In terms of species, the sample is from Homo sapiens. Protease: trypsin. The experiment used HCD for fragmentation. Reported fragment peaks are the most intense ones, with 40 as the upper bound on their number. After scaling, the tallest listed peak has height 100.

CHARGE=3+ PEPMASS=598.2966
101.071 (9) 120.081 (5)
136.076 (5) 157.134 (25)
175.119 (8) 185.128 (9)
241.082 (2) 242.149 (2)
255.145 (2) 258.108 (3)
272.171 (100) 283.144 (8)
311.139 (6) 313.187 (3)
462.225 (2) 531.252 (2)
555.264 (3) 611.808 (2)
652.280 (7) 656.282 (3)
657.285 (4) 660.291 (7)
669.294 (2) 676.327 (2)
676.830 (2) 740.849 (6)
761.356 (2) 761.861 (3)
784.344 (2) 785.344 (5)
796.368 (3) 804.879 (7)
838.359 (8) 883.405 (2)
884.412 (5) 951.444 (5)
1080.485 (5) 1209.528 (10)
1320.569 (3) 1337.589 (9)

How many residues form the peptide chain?
It contains 15 residues.

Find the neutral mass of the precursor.
Neutral mass = 3 × (m/z − 1.00728) = 1791.868 Da.

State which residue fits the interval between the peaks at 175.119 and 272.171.
Between the peaks lies a gap of 97.052, matching proline (P), for which the residue mass is 97.053.

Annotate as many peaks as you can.
y1 at 175.119; y2 at 272.171; y8++ at 462.225; y9++ at 555.264; y10++ at 611.808; y11++ at 676.327; y12++ at 740.849; y13++ at 804.879; b2 at 185.128; b3 at 313.187; b13++ at 761.356; y2-NH3 at 255.145; y13-NH3++ at 796.368; a2 at 157.134; LQ internal at 242.149; QE internal at 258.108; imm(Q) at 101.071; y11++ isotope at 676.830; b13++ isotope at 761.861

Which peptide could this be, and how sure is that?
ALQEELWGGEHRDPR 99%

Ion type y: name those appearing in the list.
y1, y2, y8, y9, y10, y11, y12 and y13.

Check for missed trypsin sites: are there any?
Missed sites: 1, after R12.

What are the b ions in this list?
b2, b3 and b13.